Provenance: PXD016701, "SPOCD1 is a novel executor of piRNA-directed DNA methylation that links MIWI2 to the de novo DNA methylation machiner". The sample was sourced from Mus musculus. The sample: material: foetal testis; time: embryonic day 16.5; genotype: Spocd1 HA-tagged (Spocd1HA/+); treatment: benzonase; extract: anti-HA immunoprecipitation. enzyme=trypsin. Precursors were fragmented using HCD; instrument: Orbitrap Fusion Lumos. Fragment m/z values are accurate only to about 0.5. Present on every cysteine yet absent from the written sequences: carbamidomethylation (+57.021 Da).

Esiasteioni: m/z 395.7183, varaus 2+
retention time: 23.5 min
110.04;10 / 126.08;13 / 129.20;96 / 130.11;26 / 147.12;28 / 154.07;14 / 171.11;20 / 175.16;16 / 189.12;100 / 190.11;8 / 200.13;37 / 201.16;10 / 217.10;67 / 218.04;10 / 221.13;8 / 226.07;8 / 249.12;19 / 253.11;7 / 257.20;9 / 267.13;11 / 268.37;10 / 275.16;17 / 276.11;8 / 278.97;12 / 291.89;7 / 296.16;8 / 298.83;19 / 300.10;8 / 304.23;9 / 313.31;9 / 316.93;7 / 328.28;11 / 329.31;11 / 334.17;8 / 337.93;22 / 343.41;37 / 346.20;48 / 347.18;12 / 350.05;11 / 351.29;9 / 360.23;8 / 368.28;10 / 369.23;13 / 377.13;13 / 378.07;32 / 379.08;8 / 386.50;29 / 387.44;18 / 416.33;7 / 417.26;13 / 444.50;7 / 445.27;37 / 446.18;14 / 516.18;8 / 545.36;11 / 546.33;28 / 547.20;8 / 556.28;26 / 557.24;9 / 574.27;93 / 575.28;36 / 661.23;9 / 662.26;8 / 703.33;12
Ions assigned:
y1: 147.12
a2: 189.12
b2: 217.10
y2-H2O: 257.20
y2: 275.16
y3: 346.20
y4: 445.27
y4 iso1: 446.18
b5: 516.18
y5-H2O: 556.28
y5-H2O iso1: 557.24
y5: 574.27
y5 iso1: 575.28
y6: 703.33
Best match: SEEVAKK (99%)
Elemental formula: C33H59N9O13
Calculated monoisotopic mass: 789.4232 Da
Explained intensity: 40%
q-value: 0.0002
Organism: Mus musculus